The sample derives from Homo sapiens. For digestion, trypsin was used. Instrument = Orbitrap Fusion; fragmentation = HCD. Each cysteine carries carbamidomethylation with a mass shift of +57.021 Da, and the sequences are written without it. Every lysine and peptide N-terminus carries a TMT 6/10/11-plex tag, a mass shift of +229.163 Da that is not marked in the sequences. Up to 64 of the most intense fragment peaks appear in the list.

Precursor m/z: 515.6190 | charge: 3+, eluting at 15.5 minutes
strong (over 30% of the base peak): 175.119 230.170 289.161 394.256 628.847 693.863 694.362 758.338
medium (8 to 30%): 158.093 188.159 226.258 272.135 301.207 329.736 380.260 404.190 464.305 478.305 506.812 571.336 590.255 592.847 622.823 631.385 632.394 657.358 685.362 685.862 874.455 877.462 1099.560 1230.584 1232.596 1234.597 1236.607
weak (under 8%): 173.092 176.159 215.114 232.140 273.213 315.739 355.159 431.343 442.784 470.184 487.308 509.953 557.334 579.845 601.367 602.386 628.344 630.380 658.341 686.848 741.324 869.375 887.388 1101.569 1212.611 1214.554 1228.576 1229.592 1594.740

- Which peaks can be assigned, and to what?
  y1 = 175.119, y2 = 232.140, y3 = 289.161, y4 = 404.190, y6 = 590.255, y8 = 758.338, y9 = 887.388, y10++ = 622.823, b1 = 301.207, b2++ = 329.736, b3++ = 394.256, b4++ = 442.784, b5++ = 478.305, b6++ = 506.812, b7++ = 571.336, b8++ = 628.847, b9++ = 657.358, b10++ = 685.862, y1-NH3 = 158.093, y2-NH3 = 215.114, y3-NH3 = 272.135, y8-NH3 = 741.324, y9-H2O = 869.375, a1 = 273.213, int. EPAG = 355.159, int. PAGEN[+0.9840] = 470.184, int. KE = 487.308, tag ion = 230.170

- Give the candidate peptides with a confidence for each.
  AKEPAGEN[+0.9840]GGR
Certainty: 99%

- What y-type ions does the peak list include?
  y1, y2, y3, y4, y6, y8, y9 and y10.

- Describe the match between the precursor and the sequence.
  Calculated m/z 515.6193 implies an error of -0.5 ppm.

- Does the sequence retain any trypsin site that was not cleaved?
  1, namely after K2.